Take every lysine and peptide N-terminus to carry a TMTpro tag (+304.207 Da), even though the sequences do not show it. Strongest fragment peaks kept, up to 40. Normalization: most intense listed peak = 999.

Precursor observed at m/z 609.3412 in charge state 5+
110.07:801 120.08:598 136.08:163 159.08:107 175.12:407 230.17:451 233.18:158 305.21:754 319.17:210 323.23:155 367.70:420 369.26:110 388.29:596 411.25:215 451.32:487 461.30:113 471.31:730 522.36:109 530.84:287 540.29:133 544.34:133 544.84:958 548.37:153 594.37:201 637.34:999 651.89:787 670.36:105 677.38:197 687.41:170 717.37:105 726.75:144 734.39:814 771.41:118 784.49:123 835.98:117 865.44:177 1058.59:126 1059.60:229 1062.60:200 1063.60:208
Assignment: KFGFVDAQKEDMPPEHVR
Match probability: 99%
Also possible: nothing close
Modified residues: only the fixed ones
Calculated mass: 3041.6578 Da
Explained intensity: 69%
Backbone bonds with an ion: 13 of 17
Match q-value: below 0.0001
Organism: Homo sapiens
Order taken from the database: F2-G3, K9-D11, H16-V17
Interpreted peaks: y5 = 637.34, b4^2 = 544.84, y6 = 734.39, imm H = 110.07, b6^2 = 651.89, tag ion = 305.21, b3^2 = 471.31, imm F = 120.08, y6^2 = 367.70, y1 = 175.12, y3 = 411.25, y5^2 = 319.17, b5^2 = 594.37, int KED = 677.38, y7 = 865.44, b7^2 = 687.41, b11^3 = 726.75, y4 = 540.29, y10^2 = 771.41, b1^2 = 369.26, y6-NH3 = 717.37

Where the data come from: Material from Homo sapiens was analysed. Experimental condition: strain: LNCaP; material: nuclear lysate. Enzyme used for proteolysis: trypsin. These are HCD spectra acquired on Orbitrap Exploris 480.